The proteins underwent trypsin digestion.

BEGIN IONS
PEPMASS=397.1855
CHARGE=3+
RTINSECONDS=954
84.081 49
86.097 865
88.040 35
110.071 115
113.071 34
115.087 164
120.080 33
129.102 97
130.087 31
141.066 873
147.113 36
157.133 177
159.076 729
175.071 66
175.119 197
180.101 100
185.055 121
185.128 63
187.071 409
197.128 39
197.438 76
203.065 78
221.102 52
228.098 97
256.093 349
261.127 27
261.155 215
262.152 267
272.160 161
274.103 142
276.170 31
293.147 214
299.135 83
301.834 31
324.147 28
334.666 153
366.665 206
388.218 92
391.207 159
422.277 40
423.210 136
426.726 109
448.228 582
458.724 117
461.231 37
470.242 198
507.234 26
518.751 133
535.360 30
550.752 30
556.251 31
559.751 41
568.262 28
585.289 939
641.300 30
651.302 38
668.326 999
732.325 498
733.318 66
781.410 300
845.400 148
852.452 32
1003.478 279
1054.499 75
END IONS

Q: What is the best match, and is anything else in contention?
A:
* ADSAIM[Oxidation]HWSR	99%

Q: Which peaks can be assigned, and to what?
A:
m/z 86.097: imm. L/I
m/z 88.040: imm. D
m/z 110.071: imm. H
m/z 157.133: AI-CO internal
m/z 159.076: a2
m/z 175.071: DS-CO internal
m/z 175.119: y1
m/z 185.055: DS-H2O internal
m/z 185.128: AI internal
m/z 187.071: b2
m/z 203.065: DS internal
m/z 256.093: b3-H2O
m/z 261.127: IM[Oxidation] internal
m/z 262.152: y2
m/z 272.160: SAI internal
m/z 274.103: b3
m/z 293.147: y4(2+)
m/z 324.147: HW internal
m/z 334.666: y5-CH4SO(2+)
m/z 366.665: y5(2+)
m/z 391.207: y6-CH4SO(2+)
m/z 423.210: y6(2+)
m/z 426.726: y7-CH4SO(2+)
m/z 448.228: y3
m/z 458.724: y7(2+)
m/z 550.752: y9-H2O(2+)
m/z 559.751: y9(2+)
m/z 568.262: y4-NH3
m/z 585.289: y4
m/z 668.326: y5-CH4SO
m/z 732.325: y5
m/z 781.410: y6-CH4SO
m/z 845.400: y6
m/z 852.452: y7-CH4SO
m/z 1003.478: y8
m/z 1054.499: y9-CH4SO

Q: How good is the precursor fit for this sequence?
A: By calculation the m/z is 397.1855, which means an error of +0.1 ppm.

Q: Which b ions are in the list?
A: b2 and b3.

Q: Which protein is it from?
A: Clathrin heavy chain (SMACR_05963, A0A8S8ZQY1), residues 70 to 79.